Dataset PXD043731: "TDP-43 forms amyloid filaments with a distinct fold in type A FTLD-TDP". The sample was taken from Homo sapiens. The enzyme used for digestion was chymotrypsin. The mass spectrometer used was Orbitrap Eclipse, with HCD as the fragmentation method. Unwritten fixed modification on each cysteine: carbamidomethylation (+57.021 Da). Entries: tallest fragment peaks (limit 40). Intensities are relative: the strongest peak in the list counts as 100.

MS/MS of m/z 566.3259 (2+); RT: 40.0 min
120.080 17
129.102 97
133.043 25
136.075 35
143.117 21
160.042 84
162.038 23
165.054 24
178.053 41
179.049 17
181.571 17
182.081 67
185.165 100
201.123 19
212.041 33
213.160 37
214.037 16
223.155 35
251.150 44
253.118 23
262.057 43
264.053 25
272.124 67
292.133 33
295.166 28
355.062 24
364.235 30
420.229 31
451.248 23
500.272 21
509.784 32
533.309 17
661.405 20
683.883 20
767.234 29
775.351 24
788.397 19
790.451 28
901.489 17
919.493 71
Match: LVEEKIKCL
Confidence in the match: almost certain, 99%
Chemical formula: C50H90N12O15S; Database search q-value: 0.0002; Protein: Ubiquitin carboxyl-terminal hydrolase 5 (USP5, P45974); Residues: 464-472; Protein's organism: Homo sapiens; Order taken from the database: C8-L9
Fragment assignments:
185.165	a2
919.493	y7
213.160	b2
292.133	y2
509.784	y8²⁺
420.229	y3
790.451	y6
133.043	immonium C(cam)
451.248	y7-H2O²⁺
500.272	internal EEKI
661.405	y5
533.309	y4
901.489	y7-H2O